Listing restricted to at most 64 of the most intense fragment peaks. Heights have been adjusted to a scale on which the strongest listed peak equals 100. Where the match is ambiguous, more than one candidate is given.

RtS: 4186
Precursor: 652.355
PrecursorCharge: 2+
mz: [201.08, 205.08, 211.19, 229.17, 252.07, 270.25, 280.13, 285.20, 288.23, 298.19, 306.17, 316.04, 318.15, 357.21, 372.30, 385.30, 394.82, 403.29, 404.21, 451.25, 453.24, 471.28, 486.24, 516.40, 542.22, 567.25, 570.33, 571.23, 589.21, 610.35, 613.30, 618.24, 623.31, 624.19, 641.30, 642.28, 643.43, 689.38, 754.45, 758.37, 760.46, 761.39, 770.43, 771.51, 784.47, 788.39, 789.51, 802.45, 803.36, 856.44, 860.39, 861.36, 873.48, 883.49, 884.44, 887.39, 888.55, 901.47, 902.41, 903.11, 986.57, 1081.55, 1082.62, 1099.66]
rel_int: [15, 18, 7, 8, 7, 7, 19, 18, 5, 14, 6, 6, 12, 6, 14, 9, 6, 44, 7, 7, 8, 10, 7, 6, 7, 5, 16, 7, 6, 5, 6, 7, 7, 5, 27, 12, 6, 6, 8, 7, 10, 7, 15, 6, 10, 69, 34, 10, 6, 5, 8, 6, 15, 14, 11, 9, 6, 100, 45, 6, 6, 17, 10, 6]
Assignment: FHSVVAFLPTVS, almost certain, 99%
Modified residues: none
Intensity explained: 67%
Backbone bonds with an ion: 9 of 11
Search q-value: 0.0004
Neutral mass: 1302.695 Da
Peptide ends: one end was not made by the enzyme
Order not fixed by the main ion series: F1-H2, V11-S12
What each peak is:
b(8)+	901.47
b(7)+	788.39
b(8)+ M+1	902.41
y(4)+	403.29
b(7)+ M+1	789.51
b(6)+	641.30
y(2)+	205.08
b(2)+	285.20
b(10)-H2O+	1081.55
b(5)+	570.33
a(8)+	873.48
b(7)-H2O+	770.43
b(8)-H2O+	883.49
b(3)+	372.30
b(6)+ M+1	642.28
b(4)+	471.28
b(10)-H2O+ M+1	1082.62
a(7)+	760.46
y(4)-H2O+	385.30
b(4)-H2O+	453.24
b(5)+ M+1	571.23
y(4)+ M+1	404.21
b(6)-H2O+	623.31
y(3)+	306.17
y(5)+	516.40
b(7)-H2O+ M+1	771.51
b(10)+	1099.66
y(3)-H2O+	288.23

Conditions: Derived from Arabidopsis thaliana. Conditions of this sample: genotype: DCS6 overexpression (YFP tag); treatment: immunoprecipitation bait DCS6 (YFP tag). Protein cleavage by trypsin. Acquired on Orbitrap Fusion with HCD. Fragment tolerance: 0.5 m/z.